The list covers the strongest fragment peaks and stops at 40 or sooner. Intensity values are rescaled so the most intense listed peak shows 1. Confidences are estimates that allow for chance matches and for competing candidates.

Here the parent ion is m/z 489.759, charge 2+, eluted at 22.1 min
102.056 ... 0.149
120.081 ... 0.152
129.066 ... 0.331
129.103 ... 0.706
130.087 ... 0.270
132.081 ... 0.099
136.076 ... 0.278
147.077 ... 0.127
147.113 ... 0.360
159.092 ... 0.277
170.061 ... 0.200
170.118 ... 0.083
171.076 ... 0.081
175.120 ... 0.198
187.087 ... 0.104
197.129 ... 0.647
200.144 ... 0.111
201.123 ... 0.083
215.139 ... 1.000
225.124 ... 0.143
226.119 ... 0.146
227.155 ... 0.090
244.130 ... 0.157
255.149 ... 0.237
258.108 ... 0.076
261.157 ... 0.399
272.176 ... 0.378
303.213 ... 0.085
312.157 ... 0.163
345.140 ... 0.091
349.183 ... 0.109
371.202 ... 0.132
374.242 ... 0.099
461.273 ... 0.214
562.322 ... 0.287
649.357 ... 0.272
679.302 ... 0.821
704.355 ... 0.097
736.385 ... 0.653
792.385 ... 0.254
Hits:
1. EISSTSLNK	0.99
PTMs: none; Bond coverage: 7 of 8; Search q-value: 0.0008; From protein: Uncharacterized protein (CD630_20210, Q187Z1); Species: Clostridioides difficile; Observed mass: 977.503 Da
Assigned peaks: 215.139 a2 | 129.103 y1-H2O | 736.385 y7 | 261.157 y2 | 147.113 y1 | 562.322 y5 | 649.357 y6 | 130.087 y1-NH3 | 461.273 y4 | 312.157 b3-H2O | 244.130 y2-NH3 | 102.056 a1 | 225.124 b2-H2O | 374.242 y3 | 201.123 internal IS

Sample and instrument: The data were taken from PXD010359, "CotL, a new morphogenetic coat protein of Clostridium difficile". The sample under study is from Clostridioides difficile 630. Experimental condition: strain: 630; material: spores; extract: total spore proteins, urea 8 M. Peptides were generated by digestion with trypsin. The peptide ions were fragmented by HCD; the mass spectrometer was Q Exactive HF.